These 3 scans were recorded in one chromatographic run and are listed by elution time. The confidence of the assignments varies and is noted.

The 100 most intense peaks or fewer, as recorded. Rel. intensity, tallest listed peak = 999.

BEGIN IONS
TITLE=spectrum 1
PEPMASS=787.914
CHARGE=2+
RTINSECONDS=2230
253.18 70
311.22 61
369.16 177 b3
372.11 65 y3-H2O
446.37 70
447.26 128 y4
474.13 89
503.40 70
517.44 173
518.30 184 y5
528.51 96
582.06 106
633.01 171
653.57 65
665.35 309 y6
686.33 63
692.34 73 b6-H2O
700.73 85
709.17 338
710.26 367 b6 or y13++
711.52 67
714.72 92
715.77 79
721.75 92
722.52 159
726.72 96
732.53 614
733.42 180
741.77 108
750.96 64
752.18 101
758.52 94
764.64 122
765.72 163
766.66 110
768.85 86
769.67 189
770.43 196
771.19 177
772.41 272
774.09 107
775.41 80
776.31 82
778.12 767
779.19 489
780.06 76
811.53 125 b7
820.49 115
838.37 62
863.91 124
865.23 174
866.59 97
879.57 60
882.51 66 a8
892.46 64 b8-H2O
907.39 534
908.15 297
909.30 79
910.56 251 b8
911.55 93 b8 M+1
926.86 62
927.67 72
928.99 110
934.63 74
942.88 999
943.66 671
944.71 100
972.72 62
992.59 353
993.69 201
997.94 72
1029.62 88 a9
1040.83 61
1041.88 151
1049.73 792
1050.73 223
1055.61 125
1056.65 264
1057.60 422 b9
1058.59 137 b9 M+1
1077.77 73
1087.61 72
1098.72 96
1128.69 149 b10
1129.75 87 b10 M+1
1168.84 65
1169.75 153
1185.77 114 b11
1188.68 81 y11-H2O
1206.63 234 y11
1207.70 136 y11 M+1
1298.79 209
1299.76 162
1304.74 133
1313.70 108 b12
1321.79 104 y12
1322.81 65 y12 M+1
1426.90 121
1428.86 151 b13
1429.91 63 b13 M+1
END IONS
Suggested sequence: RPDQ(deam)LVTVFAGQDK
Reliability: confident, 98%
Other candidates: none close
Chemical formula: C69H111N19O23
Calculated mass: 1573.8100 Da
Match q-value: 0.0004

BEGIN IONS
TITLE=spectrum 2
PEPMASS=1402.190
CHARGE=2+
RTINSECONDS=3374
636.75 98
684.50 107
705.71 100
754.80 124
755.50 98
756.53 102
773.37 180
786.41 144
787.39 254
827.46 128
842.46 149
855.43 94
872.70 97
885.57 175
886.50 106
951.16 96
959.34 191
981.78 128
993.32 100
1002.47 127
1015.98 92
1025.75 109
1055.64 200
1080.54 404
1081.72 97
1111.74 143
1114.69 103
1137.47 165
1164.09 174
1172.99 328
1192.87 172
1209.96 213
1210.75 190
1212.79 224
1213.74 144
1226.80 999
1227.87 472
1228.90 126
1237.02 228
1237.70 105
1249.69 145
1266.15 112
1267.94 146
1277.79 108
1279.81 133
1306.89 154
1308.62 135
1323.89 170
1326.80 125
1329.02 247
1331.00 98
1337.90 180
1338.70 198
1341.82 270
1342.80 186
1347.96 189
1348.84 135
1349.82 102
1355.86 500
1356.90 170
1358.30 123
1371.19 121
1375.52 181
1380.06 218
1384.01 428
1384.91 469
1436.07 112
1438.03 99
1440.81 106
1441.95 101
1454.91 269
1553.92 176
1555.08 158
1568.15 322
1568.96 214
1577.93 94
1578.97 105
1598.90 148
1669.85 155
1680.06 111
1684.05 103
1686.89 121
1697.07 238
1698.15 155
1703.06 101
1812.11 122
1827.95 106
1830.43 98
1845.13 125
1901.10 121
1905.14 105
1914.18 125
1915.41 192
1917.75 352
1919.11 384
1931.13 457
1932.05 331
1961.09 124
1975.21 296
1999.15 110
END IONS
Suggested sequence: not identified

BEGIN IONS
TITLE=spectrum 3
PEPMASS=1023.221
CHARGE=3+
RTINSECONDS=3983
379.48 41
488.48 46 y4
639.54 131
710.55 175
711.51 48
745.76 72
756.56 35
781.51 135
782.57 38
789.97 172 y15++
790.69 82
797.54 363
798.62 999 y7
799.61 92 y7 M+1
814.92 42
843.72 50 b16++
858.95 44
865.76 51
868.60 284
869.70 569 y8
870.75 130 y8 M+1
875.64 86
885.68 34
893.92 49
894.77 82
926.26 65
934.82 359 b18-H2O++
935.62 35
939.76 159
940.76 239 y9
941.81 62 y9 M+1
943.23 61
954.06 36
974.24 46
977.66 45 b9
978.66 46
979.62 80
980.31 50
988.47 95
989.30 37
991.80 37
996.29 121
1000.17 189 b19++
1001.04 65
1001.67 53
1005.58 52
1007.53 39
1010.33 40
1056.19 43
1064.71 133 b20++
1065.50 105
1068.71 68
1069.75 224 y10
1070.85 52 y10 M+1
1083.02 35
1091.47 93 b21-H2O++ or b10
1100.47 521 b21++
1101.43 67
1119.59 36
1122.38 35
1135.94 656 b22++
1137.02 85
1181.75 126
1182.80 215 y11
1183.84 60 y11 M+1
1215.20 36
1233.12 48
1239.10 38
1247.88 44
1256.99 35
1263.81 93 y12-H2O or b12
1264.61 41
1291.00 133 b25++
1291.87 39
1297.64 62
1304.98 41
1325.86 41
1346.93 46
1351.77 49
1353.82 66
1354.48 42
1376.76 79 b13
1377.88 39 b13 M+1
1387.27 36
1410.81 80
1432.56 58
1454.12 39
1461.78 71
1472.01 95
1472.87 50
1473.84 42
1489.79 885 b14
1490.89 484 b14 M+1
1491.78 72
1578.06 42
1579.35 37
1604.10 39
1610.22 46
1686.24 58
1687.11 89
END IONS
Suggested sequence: IGMTQVFAENGDLIPVTVIEAAPNVVLQ(deam)K
Reliability: doubtful, 20%
Other candidates: IGMTQVFAENGDLIPVTVIEAAPN(deam)VVLQK, doubtful, 10%
Too few site-determining ions to place the modification firmly.

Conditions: The origin of the sample is Bacillus subtilis subsp. subtilis str. 168. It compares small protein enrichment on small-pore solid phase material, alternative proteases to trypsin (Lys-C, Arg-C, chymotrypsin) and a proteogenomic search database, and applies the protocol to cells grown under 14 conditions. enzyme=trypsin. Fragmentation type: CID. The fragment scans are low resolution (about ±0.5 m/z).